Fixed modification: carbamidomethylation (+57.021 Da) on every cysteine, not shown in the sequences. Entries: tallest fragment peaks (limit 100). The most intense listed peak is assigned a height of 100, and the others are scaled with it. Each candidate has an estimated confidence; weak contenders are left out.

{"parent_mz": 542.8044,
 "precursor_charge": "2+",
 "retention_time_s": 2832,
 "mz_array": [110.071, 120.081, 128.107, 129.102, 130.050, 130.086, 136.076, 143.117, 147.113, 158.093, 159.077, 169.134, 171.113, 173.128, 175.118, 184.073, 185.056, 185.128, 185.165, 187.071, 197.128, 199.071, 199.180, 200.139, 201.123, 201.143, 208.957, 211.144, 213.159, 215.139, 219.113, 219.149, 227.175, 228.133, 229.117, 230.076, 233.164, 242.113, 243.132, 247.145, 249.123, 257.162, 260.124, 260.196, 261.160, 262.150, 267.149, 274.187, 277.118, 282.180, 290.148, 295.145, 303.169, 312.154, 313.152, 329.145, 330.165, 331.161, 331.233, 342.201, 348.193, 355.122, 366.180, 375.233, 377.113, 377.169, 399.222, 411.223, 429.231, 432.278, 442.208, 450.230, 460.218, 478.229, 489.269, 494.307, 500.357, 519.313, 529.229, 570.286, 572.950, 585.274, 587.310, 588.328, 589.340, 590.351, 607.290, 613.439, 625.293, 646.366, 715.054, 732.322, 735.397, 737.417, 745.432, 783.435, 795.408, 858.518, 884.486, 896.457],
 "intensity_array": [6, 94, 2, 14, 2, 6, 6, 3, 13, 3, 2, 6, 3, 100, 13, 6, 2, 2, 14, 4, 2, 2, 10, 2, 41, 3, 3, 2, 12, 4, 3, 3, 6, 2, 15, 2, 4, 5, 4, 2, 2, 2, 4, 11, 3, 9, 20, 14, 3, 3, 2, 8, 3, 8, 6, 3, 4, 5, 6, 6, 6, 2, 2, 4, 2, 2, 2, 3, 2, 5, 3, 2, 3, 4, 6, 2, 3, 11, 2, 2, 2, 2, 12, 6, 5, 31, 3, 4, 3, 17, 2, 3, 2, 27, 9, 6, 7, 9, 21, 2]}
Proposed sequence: SLFFASTALK
Probability: 0.99
Molecular formula: C52H81N11O14
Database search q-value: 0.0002
Neutral mass: 1083.594 Da
Peak annotations: y1 +K (147.11), y2 +L (260.20), y3 +A (331.23), y4 +T (432.28), y5 +S (519.31), y6 +A (590.35), y7 +F (737.42), y8 +F (884.49), b2 +SL (201.12), b3 +F (348.19), y1-H2O (129.10), y1-NH3 (130.09), a2 (173.13), internal-AS (159.08), internal-AL (185.13), internal-FA (219.11), internal-LF-CO (233.16), internal-AST-H2O (242.11), internal-AST (260.12), internal-LF (261.16), internal-FF-CO (267.15), internal-FF (295.15), internal-ASTA (331.16), internal-FFA (366.18), Imm-F (120.08)

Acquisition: Digestion: trypsin. Tandem mass spectra were obtained on Q Exactive by means of HCD fragmentation.